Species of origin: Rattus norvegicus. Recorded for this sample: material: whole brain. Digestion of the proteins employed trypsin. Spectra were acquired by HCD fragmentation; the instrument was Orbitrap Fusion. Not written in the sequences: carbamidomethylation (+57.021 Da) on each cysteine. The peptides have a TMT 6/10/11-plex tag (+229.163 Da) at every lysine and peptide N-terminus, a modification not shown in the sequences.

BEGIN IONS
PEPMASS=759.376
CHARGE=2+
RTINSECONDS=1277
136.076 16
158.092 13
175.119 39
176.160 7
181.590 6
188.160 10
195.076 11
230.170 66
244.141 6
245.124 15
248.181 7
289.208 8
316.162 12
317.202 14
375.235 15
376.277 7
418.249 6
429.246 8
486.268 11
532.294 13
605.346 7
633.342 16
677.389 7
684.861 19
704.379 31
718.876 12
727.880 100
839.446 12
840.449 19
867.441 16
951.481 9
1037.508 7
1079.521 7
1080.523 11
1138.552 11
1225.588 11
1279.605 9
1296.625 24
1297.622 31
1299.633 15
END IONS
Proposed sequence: STNTAYM(ox)ELSR
Confidence: 0.99
PTMs: oxidation on M7; Chemical formula: C60[13C]4H105N16[15N]O23S; Calculated mass: 1516.7394 Da; Explained intensity: 47%; Organism: Rattus norvegicus; Precursor neutral mass: 1516.737 Da
Annotated peaks: 175.119 y1+ +R | 375.235 y3+ +LS | 317.202 b1+ +S | 418.249 b2+ +T | 532.294 b3+ +N | 633.342 b4+ +T | 704.379 b5+ +A | 867.441 b6+ +Y | 158.092 y1-NH3+ | 244.141 y2-H2O+ | 245.124 y2-NH3+ | 486.268 y4-H2O+ | 1079.521 b8-CH4SO+ | 289.208 a1+ | 605.346 a4+ | 839.446 a6+ | 136.076 Imm-Y | 230.170 tag ion